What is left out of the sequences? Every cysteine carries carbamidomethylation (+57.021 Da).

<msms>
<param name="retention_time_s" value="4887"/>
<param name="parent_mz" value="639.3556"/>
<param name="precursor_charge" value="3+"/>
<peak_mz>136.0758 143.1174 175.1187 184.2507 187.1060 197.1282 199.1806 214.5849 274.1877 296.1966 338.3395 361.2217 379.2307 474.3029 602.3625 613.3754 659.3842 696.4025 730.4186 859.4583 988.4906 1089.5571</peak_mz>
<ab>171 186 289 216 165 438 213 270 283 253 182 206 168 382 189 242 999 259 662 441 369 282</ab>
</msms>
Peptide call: IGFPVVTITEEAGQLSVR (confident)
PTMs: none; Chemical formula: C86H142N22O27; Calculated monoisotopic mass: 1915.0415 Da; Mass error: +1.8 ppm; Share of listed intensity explained: 82%; Cleavages seen: 11 of 17; Protein: Aminopeptidase (ASPBRDRAFT_45582, A0A1L9UCC8); Protein positions: 567-584; Precursor neutral mass: 1915.045 Da
Assigned peaks:
143.1174	a(2)
175.1187	y(1)
187.1060	int(SV)
197.1282	int(PV)
274.1877	y(2)
296.1966	int(PVV)
361.2217	y(3)
474.3029	y(4)
602.3625	y(5)
613.3754	b(6)
659.3842	y(6)
696.4025	b(7)-H2O
730.4186	y(7)
859.4583	y(8)
988.4906	y(9)
1089.5571	y(10)

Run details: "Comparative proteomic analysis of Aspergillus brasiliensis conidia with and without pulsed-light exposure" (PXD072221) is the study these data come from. The sample originates from Aspergillus brasiliensis CBS 101740. Experimental condition: strain: CBS 101740; material: conidia; treatment: untreated control; dose: 0 J/cm2. The proteins had been digested by trypsin. Acquisition instrument: Q Exactive HF.